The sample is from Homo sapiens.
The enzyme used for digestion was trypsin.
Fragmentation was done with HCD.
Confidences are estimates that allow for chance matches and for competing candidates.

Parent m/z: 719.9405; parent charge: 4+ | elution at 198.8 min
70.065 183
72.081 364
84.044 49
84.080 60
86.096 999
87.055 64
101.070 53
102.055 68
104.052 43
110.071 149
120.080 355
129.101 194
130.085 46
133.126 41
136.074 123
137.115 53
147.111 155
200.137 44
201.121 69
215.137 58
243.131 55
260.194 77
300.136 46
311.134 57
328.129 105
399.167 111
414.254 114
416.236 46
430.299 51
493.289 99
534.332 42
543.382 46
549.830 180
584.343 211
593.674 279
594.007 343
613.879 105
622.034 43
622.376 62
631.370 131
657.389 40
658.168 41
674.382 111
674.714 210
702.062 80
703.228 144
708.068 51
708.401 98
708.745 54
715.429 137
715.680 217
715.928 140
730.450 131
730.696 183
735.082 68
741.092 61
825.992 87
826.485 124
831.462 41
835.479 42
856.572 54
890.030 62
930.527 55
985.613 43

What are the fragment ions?
72.081,Imm-V
84.044,Imm-E-18
84.080,Imm-K-17
86.096,Imm-L/I
102.055,Imm-E
110.071,Imm-H
129.101,y1-18
130.085,y1-17
147.111,y1
201.121,internal LS
215.137,internal EL-28
243.131,internal EL
260.194,y2
414.254,b7^2
430.299,y4
493.289,b9^2
543.382,y5
549.830,b10^2
593.674,b17^3
594.007,b17^3 isotope
613.879,b11^2
631.370,b18^3
657.389,b12^2
674.382,b19^3
674.714,b19^3 isotope
708.068,b20^3
708.401,b20^3 isotope
715.429,p-18^4
715.680,p-17^4
715.928,p-17^4 isotope
741.092,b21^3
825.992,y16^2
835.479,b24^3
856.572,y8
890.030,y17^2
985.613,y9

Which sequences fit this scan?
RTKKELASALKSALSGHLETVILGLLK, probability 99%

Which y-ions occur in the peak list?
y1, y2, y4, y5, y8, y9, y16 and y17.

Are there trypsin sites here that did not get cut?
missed=4; after R1, K3, K4 and K11.